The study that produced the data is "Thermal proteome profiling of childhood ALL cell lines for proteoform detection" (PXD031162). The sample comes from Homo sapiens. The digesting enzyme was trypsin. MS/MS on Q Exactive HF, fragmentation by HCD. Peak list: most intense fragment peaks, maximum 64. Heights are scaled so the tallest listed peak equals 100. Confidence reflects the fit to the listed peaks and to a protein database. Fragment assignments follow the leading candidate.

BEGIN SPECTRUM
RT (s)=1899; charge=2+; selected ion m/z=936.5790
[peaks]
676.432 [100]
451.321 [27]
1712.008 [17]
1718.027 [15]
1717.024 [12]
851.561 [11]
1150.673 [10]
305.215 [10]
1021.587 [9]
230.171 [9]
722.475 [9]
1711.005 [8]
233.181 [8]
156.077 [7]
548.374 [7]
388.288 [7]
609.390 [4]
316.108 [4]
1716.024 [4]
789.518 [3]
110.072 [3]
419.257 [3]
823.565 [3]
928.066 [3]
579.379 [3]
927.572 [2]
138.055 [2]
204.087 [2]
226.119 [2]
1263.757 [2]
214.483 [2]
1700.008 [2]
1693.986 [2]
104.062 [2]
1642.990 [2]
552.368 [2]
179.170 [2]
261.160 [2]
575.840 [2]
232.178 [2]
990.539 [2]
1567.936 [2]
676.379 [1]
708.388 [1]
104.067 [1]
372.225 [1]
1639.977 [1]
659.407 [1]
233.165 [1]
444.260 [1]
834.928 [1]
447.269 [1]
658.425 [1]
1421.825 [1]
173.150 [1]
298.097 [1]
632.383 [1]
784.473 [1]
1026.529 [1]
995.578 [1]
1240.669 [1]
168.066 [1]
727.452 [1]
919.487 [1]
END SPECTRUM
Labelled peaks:
ion	m/z
y(1)+	451.321
y(2)+	552.368
y(3)+	609.390
y(4)+	722.475
y(7)+	1021.587
y(8)++	727.452
b(1)+	419.257
b(2)+	851.561
b(5)+	1150.673
b(5)++	575.840
b(6)+	1263.757
b(6)++	632.383
b(8)+	1421.825
a(2)+	823.565
precursor-H2O++	927.572
precursor-NH3++	928.066
intact tag	305.215
Ranked matches:
#1 [+304.2071]-NK[+304.2071]PSDLGTK[+304.2071] - 0.90
Modifications: a TMTpro tag on the N-terminus, a TMTpro tag on K2 and a TMTpro tag on K9
Calculated monoisotopic mass: 1871.1298 Da
Mass error: +7.3 ppm
Intensity explained: 28%
Bond coverage: 6 of 8
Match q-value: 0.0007
Measured neutral mass: 1871.143 Da